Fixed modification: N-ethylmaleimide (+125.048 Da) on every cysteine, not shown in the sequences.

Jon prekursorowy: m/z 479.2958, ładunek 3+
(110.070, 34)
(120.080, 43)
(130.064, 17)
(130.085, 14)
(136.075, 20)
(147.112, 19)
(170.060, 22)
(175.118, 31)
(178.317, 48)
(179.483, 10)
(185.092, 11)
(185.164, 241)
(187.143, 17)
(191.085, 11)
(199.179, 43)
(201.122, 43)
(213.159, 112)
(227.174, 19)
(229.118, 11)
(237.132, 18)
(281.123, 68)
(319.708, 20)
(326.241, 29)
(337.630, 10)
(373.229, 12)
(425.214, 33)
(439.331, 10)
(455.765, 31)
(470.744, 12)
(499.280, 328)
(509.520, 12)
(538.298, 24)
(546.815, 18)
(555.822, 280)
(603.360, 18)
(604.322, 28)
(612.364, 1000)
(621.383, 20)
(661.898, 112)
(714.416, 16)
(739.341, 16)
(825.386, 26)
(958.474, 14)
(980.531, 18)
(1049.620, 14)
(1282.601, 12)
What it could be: {"LVLISGNTPPLRR": "99%"}
Chemical formula: C64H114N20O17 | Intensity explained: 80% | Bond coverage: 7 of 12 | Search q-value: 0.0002 | Order not fixed by the main ion series: G6-T8, P9-R12
Peak annotations:
| m/z | ion |
|---|---|
| 175.118 | y1+ |
| 319.708 | y5++ |
| 455.765 | y8++ |
| 499.280 | y9++ |
| 555.822 | y10++ |
| 612.364 | y11++ |
| 661.898 | y12++ |
| 213.159 | b2+ |
| 326.241 | b3+ |
| 439.331 | b4+ |
| 621.383 | y5-NH3+ |
| 980.531 | y9-NH3+ |
| 546.815 | y10-H2O++ |
| 603.360 | y11-H2O++ |
| 185.164 | a2+ |
| 199.179 | internal LI-CO |
| 201.122 | internal IS |
| 227.174 | internal LI |

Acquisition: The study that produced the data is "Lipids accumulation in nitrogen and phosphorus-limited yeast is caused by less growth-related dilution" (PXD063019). Species listed for the study: Yarrowia lipolytica and Rhodotorula toruloides. Experimental condition: strain: IFO0880; material: cells; method: label-free data-dependent acquisition, Orbitrap Fusion Lumos. Enzyme used for proteolysis: trypsin. Frag. method: HCD.